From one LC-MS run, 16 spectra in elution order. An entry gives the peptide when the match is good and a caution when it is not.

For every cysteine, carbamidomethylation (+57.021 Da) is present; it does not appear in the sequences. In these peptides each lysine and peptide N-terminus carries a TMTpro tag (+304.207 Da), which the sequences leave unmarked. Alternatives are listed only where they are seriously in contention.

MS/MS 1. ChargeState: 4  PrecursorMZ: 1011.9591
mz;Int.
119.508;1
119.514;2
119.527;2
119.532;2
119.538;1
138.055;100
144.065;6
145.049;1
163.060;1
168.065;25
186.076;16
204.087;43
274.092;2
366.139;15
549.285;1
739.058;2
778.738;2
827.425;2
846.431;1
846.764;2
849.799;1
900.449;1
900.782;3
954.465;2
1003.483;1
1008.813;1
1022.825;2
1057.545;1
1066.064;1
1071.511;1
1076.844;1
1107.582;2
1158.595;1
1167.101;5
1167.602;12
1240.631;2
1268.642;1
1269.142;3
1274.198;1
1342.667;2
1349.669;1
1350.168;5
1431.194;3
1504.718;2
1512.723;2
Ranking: unidentified

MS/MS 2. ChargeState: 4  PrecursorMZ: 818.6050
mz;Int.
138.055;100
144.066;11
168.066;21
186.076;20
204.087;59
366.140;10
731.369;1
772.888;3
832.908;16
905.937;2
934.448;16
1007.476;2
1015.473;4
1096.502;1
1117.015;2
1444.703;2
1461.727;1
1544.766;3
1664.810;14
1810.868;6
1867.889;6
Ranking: unidentified

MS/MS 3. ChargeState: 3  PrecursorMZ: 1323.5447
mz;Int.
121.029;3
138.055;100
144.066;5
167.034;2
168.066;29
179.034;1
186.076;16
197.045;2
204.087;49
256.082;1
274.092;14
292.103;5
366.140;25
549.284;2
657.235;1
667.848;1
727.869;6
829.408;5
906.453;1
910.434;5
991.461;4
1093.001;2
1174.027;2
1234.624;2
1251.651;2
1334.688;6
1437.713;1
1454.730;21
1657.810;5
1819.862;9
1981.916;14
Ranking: unassigned

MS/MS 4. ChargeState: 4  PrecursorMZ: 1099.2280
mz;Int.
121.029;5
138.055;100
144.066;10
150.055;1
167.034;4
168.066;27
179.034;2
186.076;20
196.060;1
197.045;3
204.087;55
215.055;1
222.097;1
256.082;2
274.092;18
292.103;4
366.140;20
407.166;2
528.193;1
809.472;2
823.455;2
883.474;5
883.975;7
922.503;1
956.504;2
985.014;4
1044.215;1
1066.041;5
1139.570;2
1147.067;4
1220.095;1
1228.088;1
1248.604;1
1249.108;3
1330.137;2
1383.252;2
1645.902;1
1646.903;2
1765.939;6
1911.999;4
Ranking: no reliable match

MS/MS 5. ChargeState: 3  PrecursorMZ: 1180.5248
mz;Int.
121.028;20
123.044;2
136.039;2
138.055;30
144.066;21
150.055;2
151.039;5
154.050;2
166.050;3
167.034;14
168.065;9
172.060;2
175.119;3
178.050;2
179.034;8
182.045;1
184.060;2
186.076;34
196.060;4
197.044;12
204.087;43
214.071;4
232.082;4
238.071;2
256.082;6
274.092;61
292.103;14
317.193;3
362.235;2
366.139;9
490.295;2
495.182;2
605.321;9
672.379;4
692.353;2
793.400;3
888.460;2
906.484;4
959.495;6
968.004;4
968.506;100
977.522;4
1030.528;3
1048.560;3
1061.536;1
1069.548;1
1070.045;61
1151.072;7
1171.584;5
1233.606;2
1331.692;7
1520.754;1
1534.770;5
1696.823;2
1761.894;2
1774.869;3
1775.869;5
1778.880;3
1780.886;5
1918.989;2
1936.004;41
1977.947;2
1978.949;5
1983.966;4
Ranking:
  GQDSTIAASEQQVAAR with O-linked sugar of composition HexNAc2Hex2NeuAc3 (+1603.551 Da) (unlocalised) (prob. 90%)
What each peak is: 175.12 (y1); 317.19 (y3); 672.38 (y6); 888.46 (y8); 959.50 (y9); 1030.53 (y10); 1331.69 (y13); 362.24 (b1); 490.30 (b2); 605.32 (b3); 692.35 (b4); 793.40 (b5); 906.48 (b6); 977.52 (b7); 1048.56 (b8); 1520.75 (b12); 1761.89 (b15); 138.06 (oxonium HexNAc fragment); 144.07 (oxonium HexNAc fragment); 168.07 (oxonium HexNAc-2H2O); 186.08 (oxonium HexNAc-H2O); 204.09 (oxonium HexNAc); 274.09 (oxonium NeuAc-H2O); 292.10 (oxonium NeuAc); 366.14 (oxonium HexHexNAc); 968.51 (Y0^2); 1070.05 (Y1^2); 1936.00 (Y0)

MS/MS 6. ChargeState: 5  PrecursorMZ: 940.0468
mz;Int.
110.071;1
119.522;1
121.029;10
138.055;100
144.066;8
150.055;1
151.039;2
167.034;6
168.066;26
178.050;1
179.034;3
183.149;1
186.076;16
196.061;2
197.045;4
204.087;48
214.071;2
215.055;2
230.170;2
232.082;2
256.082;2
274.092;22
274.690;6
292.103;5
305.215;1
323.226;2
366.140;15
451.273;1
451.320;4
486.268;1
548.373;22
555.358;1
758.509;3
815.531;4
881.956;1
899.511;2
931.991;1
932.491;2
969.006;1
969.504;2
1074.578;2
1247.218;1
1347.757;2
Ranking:
  LHINHNN[Glycan:HexNAc4Hex5NeuAc2]LTESVGPLPK (prob. 90%)
Organism: Homo sapiens
Residues whose order the peaks leave open: L1-H2, I3-V12, P14-L15
What each peak is: 451.32 (y1); 548.37 (y2); 274.69 (y2^2); 758.51 (y4); 815.53 (y5); 555.36 (b2); 451.27 (b5-H2O^2); 138.06 (oxonium HexNAc fragment); 144.07 (oxonium HexNAc fragment); 168.07 (oxonium HexNAc-2H2O); 186.08 (oxonium HexNAc-H2O); 204.09 (oxonium HexNAc); 274.09 (oxonium NeuAc-H2O); 292.10 (oxonium NeuAc); 366.14 (oxonium HexHexNAc); 1074.58 (Y4^3); 1347.76 (Y1^2); 110.07 (Imm-H); 305.22 (intact tag)

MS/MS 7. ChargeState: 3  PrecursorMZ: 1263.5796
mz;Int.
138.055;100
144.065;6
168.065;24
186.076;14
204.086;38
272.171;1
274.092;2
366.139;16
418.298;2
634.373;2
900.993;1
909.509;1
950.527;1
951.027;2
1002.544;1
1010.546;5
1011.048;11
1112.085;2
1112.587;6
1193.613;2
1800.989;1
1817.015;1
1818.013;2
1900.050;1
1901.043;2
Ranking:
  ITDIENGSLANIPR carrying about 1972 Da of N-glycan of unsettled composition (prob. 90%)
What each peak is: 272.17 (y2); 418.30 (b1); 634.37 (b3); 138.06 (oxonium HexNAc fragment); 144.07 (oxonium HexNAc fragment); 168.07 (oxonium HexNAc-2H2O); 186.08 (oxonium HexNAc-H2O); 204.09 (oxonium HexNAc); 366.14 (oxonium HexHexNAc); 1010.55 (Y1^2); 1112.09 (Y2^2); 1817.02 (Y0); 1011.05 (Y1^2 13C); 1112.59 (Y2^2 13C); 1818.01 (Y0 13C)

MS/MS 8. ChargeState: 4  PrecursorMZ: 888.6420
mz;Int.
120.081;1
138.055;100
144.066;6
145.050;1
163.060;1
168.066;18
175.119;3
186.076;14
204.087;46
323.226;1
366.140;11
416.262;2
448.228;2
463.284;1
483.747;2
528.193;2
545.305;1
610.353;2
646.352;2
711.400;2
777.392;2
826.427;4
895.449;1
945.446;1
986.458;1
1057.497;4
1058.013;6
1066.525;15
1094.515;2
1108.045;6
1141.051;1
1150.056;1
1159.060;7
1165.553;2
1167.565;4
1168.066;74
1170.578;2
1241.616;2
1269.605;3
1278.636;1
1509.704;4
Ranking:
  GTFTDCALAN[Glycan:HexNAc3Hex5]MTEQIR (prob. 90%)
Organism: Homo sapiens
Residues whose order the peaks leave open: G1-T2, Q14-I15
What each peak is: 175.12 (y1); 416.26 (y3); 545.31 (y4); 646.35 (y5); 777.39 (y6); 463.28 (b2); 610.35 (b3); 711.40 (b4); 826.43 (b5); 986.46 (b6); 1057.50 (b7); 1170.58 (b8); 1241.62 (b9); 945.45 (y8-NH3); 138.06 (oxonium HexNAc fragment); 144.07 (oxonium HexNAc fragment); 168.07 (oxonium HexNAc-2H2O); 186.08 (oxonium HexNAc-H2O); 204.09 (oxonium HexNAc); 366.14 (oxonium HexHexNAc); 528.19 (oxonium Hex2HexNAc); 1066.53 (Y0^2); 1168.07 (Y1^2); 1269.61 (Y2^2); 120.08 (Imm-F)

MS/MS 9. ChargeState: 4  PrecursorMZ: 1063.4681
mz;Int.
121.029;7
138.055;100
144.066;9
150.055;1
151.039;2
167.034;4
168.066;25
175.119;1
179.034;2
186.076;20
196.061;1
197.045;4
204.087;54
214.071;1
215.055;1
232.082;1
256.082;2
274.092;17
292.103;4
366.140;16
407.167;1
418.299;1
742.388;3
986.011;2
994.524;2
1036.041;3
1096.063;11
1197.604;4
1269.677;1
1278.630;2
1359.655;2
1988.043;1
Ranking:
  LANLTQGEDQYYLR carrying about 2263 Da of N-glycan of unsettled composition (prob. 90%)
What each peak is: 175.12 (y1); 742.39 (y5); 418.30 (b1); 138.06 (oxonium HexNAc fragment); 144.07 (oxonium HexNAc fragment); 168.07 (oxonium HexNAc-2H2O); 186.08 (oxonium HexNAc-H2O); 204.09 (oxonium HexNAc); 274.09 (oxonium NeuAc-H2O); 292.10 (oxonium NeuAc); 366.14 (oxonium HexHexNAc); 994.52 (Y0^2); 1096.06 (Y1^2); 1197.60 (Y2^2); 1278.63 (Y3^2); 1359.66 (Y4^2); 1988.04 (Y0)

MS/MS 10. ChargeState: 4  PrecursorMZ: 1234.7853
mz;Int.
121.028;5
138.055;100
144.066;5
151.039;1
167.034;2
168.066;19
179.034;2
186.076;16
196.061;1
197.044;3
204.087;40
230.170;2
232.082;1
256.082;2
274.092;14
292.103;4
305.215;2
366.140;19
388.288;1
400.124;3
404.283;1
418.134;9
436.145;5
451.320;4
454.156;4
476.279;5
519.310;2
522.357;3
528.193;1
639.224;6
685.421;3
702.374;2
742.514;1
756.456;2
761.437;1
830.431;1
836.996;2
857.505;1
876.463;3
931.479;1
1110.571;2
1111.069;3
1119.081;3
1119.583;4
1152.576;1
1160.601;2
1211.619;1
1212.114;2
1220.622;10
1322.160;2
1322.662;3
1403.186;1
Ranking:
  VDLEDFEN[Glycan:HexNAc5Hex5NeuAc3]NTAYAK (prob. 90%)
Organism: Homo sapiens
Residues whose order the peaks leave open: L3-E4, F6-E7
What each peak is: 451.32 (y1); 522.36 (y2); 685.42 (y3); 756.46 (y4); 857.51 (y5); 404.28 (b1); 519.31 (b2); 761.44 (b4); 876.46 (b5); 1152.58 (b7); 138.06 (oxonium HexNAc fragment); 144.07 (oxonium HexNAc fragment); 168.07 (oxonium HexNAc-2H2O); 186.08 (oxonium HexNAc-H2O); 204.09 (oxonium HexNAc); 274.09 (oxonium NeuAc-H2O); 292.10 (oxonium NeuAc); 366.14 (oxonium HexHexNAc); 528.19 (oxonium Hex2HexNAc); 1119.08 (Y0^2); 1220.62 (Y1^2); 1322.16 (Y2^2); 1403.19 (Y3^2); 305.22 (intact tag); 1119.58 (Y0^2 13C); 1322.66 (Y2^2 13C)

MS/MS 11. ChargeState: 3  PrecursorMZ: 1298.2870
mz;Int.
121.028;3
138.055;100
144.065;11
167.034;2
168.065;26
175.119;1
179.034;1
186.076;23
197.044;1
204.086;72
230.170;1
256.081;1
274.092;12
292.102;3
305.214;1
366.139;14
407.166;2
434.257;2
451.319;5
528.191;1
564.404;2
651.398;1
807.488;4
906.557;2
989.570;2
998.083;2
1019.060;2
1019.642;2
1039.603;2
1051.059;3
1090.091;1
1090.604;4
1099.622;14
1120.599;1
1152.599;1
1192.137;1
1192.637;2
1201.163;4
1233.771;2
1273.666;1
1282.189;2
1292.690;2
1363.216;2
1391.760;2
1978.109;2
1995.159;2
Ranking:
  EVNDTLLVNELK plus an N-glycan near 1898 Da; its composition is open (prob. 90%)
What each peak is: 451.32 (y1); 564.40 (y2); 807.49 (y4); 906.56 (y5); 1019.64 (y6); 1233.77 (y8); 434.26 (b1); 138.06 (oxonium HexNAc fragment); 144.07 (oxonium HexNAc fragment); 168.07 (oxonium HexNAc-2H2O); 186.08 (oxonium HexNAc-H2O); 204.09 (oxonium HexNAc); 274.09 (oxonium NeuAc-H2O); 292.10 (oxonium NeuAc); 366.14 (oxonium HexHexNAc); 528.19 (oxonium Hex2HexNAc); 998.08 (Y0^2); 1099.62 (Y1^2); 1201.16 (Y2^2); 1282.19 (Y3^2); 1363.22 (Y4^2); 1995.16 (Y0); 305.21 (intact tag)

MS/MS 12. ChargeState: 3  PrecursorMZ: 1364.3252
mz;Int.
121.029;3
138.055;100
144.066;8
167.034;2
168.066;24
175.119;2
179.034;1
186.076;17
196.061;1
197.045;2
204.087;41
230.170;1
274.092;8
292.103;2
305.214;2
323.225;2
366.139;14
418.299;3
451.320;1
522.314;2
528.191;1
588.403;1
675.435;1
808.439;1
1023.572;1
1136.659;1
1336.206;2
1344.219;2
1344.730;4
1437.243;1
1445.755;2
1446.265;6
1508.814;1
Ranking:
  LGLSFNSISAVDNGSLANTPHLR with an N-glycan of about 1404 Da, composition not settled (prob. 90%)
What each peak is: 175.12 (y1); 522.31 (y4); 808.44 (y7); 418.30 (b1); 588.40 (b3); 675.44 (b4); 1023.57 (b7); 1136.66 (b8); 1508.81 (b12); 138.06 (oxonium HexNAc fragment); 144.07 (oxonium HexNAc fragment); 168.07 (oxonium HexNAc-2H2O); 186.08 (oxonium HexNAc-H2O); 204.09 (oxonium HexNAc); 366.14 (oxonium HexHexNAc); 528.19 (oxonium Hex2HexNAc); 1344.22 (Y0^2); 1445.76 (Y1^2); 305.21 (intact tag); 1344.73 (Y0^2 13C)

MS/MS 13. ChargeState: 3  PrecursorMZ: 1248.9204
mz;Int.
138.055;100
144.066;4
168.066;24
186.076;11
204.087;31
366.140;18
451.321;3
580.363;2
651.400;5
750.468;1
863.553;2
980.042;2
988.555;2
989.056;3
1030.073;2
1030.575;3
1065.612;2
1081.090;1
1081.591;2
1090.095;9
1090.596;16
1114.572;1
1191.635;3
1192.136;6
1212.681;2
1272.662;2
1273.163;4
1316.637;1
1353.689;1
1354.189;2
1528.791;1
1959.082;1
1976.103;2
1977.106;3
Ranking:
  NMTLFSDLVAEK, glycosylated (about 1769 Da of glycan, composition uncertain) (prob. 90%)
What each peak is: 451.32 (y1); 580.36 (y2); 651.40 (y3); 750.47 (y4); 863.55 (y5); 1065.61 (y7); 1212.68 (y8); 138.06 (oxonium HexNAc fragment); 144.07 (oxonium HexNAc fragment); 168.07 (oxonium HexNAc-2H2O); 186.08 (oxonium HexNAc-H2O); 204.09 (oxonium HexNAc); 366.14 (oxonium HexHexNAc); 988.56 (Y0^2); 1090.10 (Y1^2); 1191.64 (Y2^2); 1272.66 (Y3^2); 1353.69 (Y4^2); 1976.10 (Y0); 989.06 (Y0^2 13C); 1090.60 (Y1^2 13C); 1192.14 (Y2^2 13C); 1273.16 (Y3^2 13C); 1354.19 (Y4^2 13C); 1977.11 (Y0 13C)

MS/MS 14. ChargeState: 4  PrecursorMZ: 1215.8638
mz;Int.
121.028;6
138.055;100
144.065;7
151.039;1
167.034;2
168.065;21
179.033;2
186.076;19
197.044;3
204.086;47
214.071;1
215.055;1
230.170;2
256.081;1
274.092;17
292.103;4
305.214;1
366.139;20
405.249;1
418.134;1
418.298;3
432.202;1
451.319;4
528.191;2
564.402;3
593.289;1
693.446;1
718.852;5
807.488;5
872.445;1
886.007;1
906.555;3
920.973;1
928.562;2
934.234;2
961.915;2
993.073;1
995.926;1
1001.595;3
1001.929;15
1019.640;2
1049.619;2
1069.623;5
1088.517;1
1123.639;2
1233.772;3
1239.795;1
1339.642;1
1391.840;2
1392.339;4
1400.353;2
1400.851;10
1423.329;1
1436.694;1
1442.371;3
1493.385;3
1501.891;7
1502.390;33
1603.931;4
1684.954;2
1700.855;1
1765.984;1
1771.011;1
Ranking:
  IFLKEVNDTLLVNELK carrying about 2060 Da of N-glycan of unsettled composition (prob. 90%)
What each peak is: 451.32 (y1); 564.40 (y2); 693.45 (y3); 807.49 (y4); 906.56 (y5); 1019.64 (y6); 1233.77 (y8); 418.30 (b1); 1239.80 (b5); 138.06 (oxonium HexNAc fragment); 144.07 (oxonium HexNAc fragment); 168.07 (oxonium HexNAc-2H2O); 186.08 (oxonium HexNAc-H2O); 204.09 (oxonium HexNAc); 274.09 (oxonium NeuAc-H2O); 292.10 (oxonium NeuAc); 366.14 (oxonium HexHexNAc); 528.19 (oxonium Hex2HexNAc); 934.23 (Y0^3); 1001.93 (Y1^3); 1069.62 (Y2^3); 1123.64 (Y3^3); 1400.85 (Y0^2); 1502.39 (Y1^2); 1603.93 (Y2^2); 1684.95 (Y3^2); 1765.98 (Y4^2); 305.21 (intact tag)

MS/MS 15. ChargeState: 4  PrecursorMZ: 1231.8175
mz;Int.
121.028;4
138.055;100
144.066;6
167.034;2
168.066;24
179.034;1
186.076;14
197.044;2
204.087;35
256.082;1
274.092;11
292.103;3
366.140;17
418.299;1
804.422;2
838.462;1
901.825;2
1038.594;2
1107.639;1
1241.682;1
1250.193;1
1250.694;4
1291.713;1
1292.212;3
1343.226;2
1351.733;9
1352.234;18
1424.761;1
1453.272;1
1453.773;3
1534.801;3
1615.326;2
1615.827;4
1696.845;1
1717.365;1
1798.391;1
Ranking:
  LGSFEGLVN[Glycan:HexNAc5Hex6Fuc1NeuAc1]LTFIHLQHNR (prob. 90%)
Organism: Homo sapiens
Residues whose order the peaks leave open: G2-E5, G6-V8, N9-I13, H14-R19
What each peak is: 804.42 (y6); 418.30 (b1); 838.46 (b5); 1107.64 (b8); 138.06 (oxonium HexNAc fragment); 144.07 (oxonium HexNAc fragment); 168.07 (oxonium HexNAc-2H2O); 186.08 (oxonium HexNAc-H2O); 204.09 (oxonium HexNAc); 274.09 (oxonium NeuAc-H2O); 292.10 (oxonium NeuAc); 366.14 (oxonium HexHexNAc); 1250.19 (Y0^2); 1351.73 (Y1^2); 1424.76 (Y1+Fuc^2); 1453.27 (Y2^2); 1615.33 (Y4^2); 1250.69 (Y0^2 13C); 1352.23 (Y1^2 13C); 1453.77 (Y2^2 13C); 1615.83 (Y4^2 13C)

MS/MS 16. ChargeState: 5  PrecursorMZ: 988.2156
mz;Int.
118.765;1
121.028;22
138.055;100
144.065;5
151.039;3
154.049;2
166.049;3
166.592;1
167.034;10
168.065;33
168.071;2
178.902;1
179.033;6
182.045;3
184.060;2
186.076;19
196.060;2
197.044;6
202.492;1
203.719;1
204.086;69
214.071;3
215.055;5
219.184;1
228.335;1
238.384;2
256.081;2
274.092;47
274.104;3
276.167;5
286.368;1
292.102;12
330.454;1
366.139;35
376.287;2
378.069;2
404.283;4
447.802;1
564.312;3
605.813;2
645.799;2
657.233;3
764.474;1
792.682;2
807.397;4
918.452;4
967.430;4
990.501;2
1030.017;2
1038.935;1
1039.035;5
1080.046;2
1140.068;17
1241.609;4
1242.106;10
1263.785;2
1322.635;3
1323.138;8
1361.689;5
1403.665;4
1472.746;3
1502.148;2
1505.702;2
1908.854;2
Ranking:
  VCQDCPLLAPLN[Glycan:HexNAc5Hex6NeuAc3]DTR (prob. 90%)
Organism: Homo sapiens
Residues whose order the peaks leave open: Q3-D4, P6-A9, P10-D13, T14-R15
What each peak is: 276.17 (y2); 404.28 (b1); 564.31 (b2); 807.40 (b4); 967.43 (b5); 1361.69 (b9); 376.29 (a1); 138.06 (oxonium HexNAc fragment); 144.07 (oxonium HexNAc fragment); 168.07 (oxonium HexNAc-2H2O); 186.08 (oxonium HexNAc-H2O); 204.09 (oxonium HexNAc); 274.09 (oxonium NeuAc-H2O); 292.10 (oxonium NeuAc); 366.14 (oxonium HexHexNAc); 657.23 (oxonium HexHexNAcNeuAc); 1140.07 (Y1^2); 1241.61 (Y2^2); 1322.64 (Y3^2); 1403.67 (Y4^2); 1242.11 (Y2^2 13C); 1323.14 (Y3^2 13C)

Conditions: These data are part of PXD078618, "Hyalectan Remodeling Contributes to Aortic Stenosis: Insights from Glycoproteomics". The sample material stems from Homo sapiens. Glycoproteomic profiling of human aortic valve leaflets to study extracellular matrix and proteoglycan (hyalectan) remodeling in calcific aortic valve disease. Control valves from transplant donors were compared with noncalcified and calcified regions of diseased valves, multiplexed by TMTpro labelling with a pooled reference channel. Guanidine HCl extracts of valve leaflets; reduction, alkylation, trypsin/LysC digestion, C18 cleanup, TMTpro 16plex labelling, HILIC-Z glycopeptide enrichment into 16 fractions; nanoLC C18 on Orbitrap Ascend with HCD-alt-EThcD. Conditions of this sample: material: aortic valve leaflet; extract: guanidine HCl extract, glycopeptide enriched (HILIC-Z); multiplexed groups: control valve, noncalcified and calcified regions of diseased valve, pooled reference. The digesting enzyme was trypsin. Fragmentation: HCD; instrument: Orbitrap Ascend.